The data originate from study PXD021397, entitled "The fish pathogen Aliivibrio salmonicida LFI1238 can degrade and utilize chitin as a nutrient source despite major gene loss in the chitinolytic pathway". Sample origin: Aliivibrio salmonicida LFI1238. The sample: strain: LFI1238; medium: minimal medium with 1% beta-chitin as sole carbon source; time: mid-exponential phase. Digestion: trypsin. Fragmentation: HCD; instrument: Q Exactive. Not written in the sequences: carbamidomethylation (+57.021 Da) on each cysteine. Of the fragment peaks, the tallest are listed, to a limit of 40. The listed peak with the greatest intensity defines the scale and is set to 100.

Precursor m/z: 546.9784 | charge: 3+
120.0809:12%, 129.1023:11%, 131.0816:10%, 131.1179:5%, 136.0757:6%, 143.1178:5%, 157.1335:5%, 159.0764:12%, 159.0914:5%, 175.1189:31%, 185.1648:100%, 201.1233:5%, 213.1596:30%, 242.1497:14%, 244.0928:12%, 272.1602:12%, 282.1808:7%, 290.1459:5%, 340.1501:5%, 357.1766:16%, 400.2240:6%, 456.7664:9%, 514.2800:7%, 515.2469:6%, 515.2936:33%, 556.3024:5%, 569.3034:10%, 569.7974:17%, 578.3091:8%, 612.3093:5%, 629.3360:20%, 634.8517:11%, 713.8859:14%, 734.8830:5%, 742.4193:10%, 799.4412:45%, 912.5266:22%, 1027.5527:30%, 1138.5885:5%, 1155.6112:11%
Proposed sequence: LVSALQDLGLNPKDR - 0.99
Mods: none
Explained intensity: 87%
Backbone bonds with an ion: 11 of 14
Source protein: AMP-binding acetyl-CoA synthetase (VSAL_I0631, B6ENH5)
Protein positions: 55-69
Organism: Aliivibrio salmonicida
Observed mass: 1637.913 Da
Fragment matches: 131.0816 [internal SA-CO], 159.0764 [internal SA], 175.1189 [y1], 185.1648 [a2], 213.1596 [b2], 242.1497 [internal LQ], 244.0928 [internal QD], 272.1602 [internal SAL], 282.1808 [b3-H2O], 290.1459 [y2], 357.1766 [internal LQD], 400.2240 [y7^2+], 456.7664 [y8^2+], 514.2800 [y9^2+], 515.2936 [y4], 569.3034 [y10-H2O^2+], 569.7974 [y10-NH3^2+], 578.3091 [y10^2+], 612.3093 [y5-NH3], 629.3360 [y5], 634.8517 [y11^2+], 713.8859 [y13^2+], 742.4193 [y6], 799.4412 [y7], 912.5266 [y8], 1027.5527 [y9], 1138.5885 [y10-NH3], 1155.6112 [y10]